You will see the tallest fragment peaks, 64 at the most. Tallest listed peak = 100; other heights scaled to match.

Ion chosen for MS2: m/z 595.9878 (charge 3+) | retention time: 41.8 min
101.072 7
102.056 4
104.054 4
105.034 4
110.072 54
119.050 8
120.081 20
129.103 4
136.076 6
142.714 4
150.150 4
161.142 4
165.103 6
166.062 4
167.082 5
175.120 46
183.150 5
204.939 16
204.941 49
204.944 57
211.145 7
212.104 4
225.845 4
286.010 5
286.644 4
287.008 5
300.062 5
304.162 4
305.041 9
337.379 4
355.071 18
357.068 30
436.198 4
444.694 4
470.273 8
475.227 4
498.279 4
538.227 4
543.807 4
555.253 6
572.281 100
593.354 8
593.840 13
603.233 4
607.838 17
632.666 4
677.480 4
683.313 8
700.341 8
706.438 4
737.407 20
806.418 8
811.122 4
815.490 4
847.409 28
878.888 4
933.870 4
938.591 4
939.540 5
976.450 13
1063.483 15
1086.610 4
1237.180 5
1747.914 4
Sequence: RRPSLLSEFQPGNER
Posterior probability: 99%
Mods: none
Calculated monoisotopic mass: 1784.9282 Da
Mass error: +7.5 ppm
Share of listed intensity explained: 44%
Cleavages seen: 8 of 14
Organism: Homo sapiens
Stretches of unproven order: R1-L6, G12-N13
Interpreted peaks:
  572.281 y5
  175.120 y1
  847.409 y7
  120.081 F immonium
  607.838 b10^2
  1063.483 y9
  976.450 y8
  700.341 y6
  470.273 b8^2
  593.354 b5-NH3
  683.313 y6-NH3
  806.418 b14^2
  101.072 Q immonium
  555.253 y5-NH3
  939.540 b8
  1086.610 b9
  543.807 b9^2
  706.438 b6-NH3
  475.227 y4
  286.644 y5^2
  304.162 y2
  102.056 E immonium

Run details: The sample was prepared from Homo sapiens. Recorded for this sample: strain: U2OS; material: cells; method: Q Exactive HF; fraction: F4. Proteolysis was carried out with trypsin. Fragmentation mode: HCD.